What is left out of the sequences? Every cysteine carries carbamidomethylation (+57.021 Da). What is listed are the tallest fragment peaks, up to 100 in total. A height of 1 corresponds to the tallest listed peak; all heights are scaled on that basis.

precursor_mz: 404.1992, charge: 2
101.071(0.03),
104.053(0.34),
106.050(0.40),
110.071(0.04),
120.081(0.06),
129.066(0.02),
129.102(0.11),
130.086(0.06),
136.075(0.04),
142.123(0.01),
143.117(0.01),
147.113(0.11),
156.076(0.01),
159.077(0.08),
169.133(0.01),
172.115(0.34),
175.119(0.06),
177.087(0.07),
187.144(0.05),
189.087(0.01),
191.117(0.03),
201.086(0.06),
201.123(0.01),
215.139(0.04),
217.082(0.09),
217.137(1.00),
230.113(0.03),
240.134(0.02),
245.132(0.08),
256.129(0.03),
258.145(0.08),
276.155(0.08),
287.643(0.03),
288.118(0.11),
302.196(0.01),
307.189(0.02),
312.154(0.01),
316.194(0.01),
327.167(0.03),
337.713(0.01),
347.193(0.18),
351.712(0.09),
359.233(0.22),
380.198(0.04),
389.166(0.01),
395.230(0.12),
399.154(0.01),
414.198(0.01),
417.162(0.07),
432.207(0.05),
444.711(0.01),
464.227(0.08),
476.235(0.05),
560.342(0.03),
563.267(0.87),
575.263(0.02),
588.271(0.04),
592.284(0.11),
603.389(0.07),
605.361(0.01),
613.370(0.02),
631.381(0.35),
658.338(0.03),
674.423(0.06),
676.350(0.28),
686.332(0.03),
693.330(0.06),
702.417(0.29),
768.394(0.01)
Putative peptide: MISEAEK (prob. 99%)
PTMs: none
Elemental formula: C33H58N8O13S
Source protein: Chaperonin protein BiP (BN1205_095730, A0A0F7V8D8)
Position in protein: 548-554
Species: Toxoplasma gondii
Order not fixed by the main ion series: none
Fragment ions: 147.113 -> y1; 276.155 -> y2; 347.193 -> y3; 476.235 -> y4; 563.267 -> y5; 676.350 -> y6; 245.132 -> b2; 129.102 -> y1-H2O; 130.086 -> y1-NH3; 258.145 -> y2-H2O; 658.338 -> y6-H2O; 217.137 -> a2; 189.087 -> int. SE-CO; 201.086 -> int. EA; 201.123 -> int. IS; 217.082 -> int. SE; 288.118 -> int. SEA; 417.162 -> int. SEAE; 104.053 -> imm M

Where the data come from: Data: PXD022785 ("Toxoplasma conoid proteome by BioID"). This one is from Toxoplasma gondii RH. Sample details: strain: RH Δku80 TATi; material: tachyzoites; treatment: biotin; dose: 150 µM; time: 24 h; medium: ED1 medium in human foreskin fibroblasts; extract: streptavidin pulldown. Digest: trypsin. The instrument used was Q Exactive.